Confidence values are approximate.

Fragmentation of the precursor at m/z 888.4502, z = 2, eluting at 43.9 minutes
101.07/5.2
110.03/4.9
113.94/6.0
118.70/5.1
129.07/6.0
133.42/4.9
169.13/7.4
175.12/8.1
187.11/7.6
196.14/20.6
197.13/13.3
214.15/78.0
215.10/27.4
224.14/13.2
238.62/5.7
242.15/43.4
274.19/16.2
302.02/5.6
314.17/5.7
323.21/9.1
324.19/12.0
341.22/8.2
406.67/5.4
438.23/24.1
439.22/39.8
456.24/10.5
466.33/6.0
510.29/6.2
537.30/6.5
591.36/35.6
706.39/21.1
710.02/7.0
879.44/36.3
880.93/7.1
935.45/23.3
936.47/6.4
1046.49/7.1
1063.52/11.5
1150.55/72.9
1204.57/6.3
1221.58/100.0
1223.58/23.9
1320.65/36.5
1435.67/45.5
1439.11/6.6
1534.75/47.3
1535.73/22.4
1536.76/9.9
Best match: QIVDVASQNDDFAVVR (prob. 0.99)
Calculated mass: 1774.8850 Da
Error: +0.5 ppm
Intensity explained: 80%
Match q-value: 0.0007
Protein match: ABC-type transport system, permease (CD630_15290, Q18C49)
Position in protein: 343-358
Order not shown by the fragments: Q1-I2, N9-D10, F12-V14
Assignments: 175.12 y1; 274.19 y2; 591.36 y5; 706.39 y6; 935.45 y8; 1063.52 y9; 1150.55 y10; 1221.58 y11; 1320.65 y12; 1435.67 y13; 1534.75 y14; 242.15 b2; 341.22 b3; 456.24 b4; 1046.49 y9-NH3; 224.14 b2-H2O; 323.21 b3-H2O; 324.19 b3-NH3; 438.23 b4-H2O; 439.22 b4-NH3; 537.30 b5-H2O; 101.07 a1; 214.15 a2; 879.44 prec-H2O++; 187.11 int. VD-CO; 215.10 int. VD; 314.17 int. VDV

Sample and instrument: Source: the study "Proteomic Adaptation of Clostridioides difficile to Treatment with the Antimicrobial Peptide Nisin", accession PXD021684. Source organism: Clostridioides difficile 630. Sonication lysis, membrane enrichment by ultracentrifugation with high-salt/carbonate washes, cytosolic supernatant; SDS-PAGE, lanes cut into slices, in-gel trypsin digestion; nanoLC C18 80 min gradient; cytosol on LTQ Orbitrap XL top5, membrane on Q Exactive top10. Sample conditions: strain: 630Δerm; genotype: wild type; material: cells; medium: brain heart infusion; treatment: none (control, before nisin); time: 0 min; extract: membrane fraction; method: Q Exactive, top10 DDA. The proteins underwent trypsin digestion. Fragmentation = HCD.